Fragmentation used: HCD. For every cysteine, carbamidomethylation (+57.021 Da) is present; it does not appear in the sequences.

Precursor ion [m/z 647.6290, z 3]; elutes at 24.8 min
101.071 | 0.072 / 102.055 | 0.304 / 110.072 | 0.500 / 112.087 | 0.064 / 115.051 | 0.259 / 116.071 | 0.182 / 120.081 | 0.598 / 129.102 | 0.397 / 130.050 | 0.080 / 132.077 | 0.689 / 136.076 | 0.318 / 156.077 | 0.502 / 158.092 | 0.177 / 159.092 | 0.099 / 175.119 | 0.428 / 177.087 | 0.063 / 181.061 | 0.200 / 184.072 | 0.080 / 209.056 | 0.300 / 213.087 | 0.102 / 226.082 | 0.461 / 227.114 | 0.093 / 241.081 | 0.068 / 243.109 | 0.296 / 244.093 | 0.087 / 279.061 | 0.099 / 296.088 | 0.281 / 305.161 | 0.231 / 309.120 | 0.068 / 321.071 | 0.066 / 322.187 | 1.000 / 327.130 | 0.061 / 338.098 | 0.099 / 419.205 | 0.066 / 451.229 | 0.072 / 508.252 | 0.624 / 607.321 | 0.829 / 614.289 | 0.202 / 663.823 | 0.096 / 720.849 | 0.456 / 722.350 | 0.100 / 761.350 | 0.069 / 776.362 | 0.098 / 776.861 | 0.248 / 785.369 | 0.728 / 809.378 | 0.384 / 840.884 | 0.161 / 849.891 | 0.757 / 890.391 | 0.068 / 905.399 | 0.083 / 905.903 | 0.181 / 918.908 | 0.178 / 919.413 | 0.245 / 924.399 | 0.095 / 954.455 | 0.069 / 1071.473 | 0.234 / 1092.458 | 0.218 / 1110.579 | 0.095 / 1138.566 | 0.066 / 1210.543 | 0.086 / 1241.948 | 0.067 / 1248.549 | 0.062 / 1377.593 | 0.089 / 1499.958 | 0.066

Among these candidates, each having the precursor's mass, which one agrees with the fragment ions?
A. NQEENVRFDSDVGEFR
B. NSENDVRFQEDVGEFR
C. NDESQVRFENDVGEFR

Best fit: A

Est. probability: 0.99
Labelled peaks: 101.071 imm. Q, 102.055 imm. E, 112.087 imm. R-NH3, 120.081 imm. F, 158.092 y1-NH3, 175.119 y1, 226.082 b2-NH3, 243.109 b2, 244.093 internal EN, 305.161 y2-NH3, 322.187 y2, 419.205 internal RFD, 451.229 y3, 508.252 y4, 607.321 y5, 614.289 y10^2, 663.823 y11^2, 720.849 y12^2, 722.350 y6, 776.362 y13-H2O^2, 776.861 y13-NH3^2, 785.369 y13^2, 809.378 y7, 840.884 y14-H2O^2, 849.891 y14^2, 905.399 y15-NH3^2, 924.399 y8, 1071.473 y9, 1210.543 y10-NH3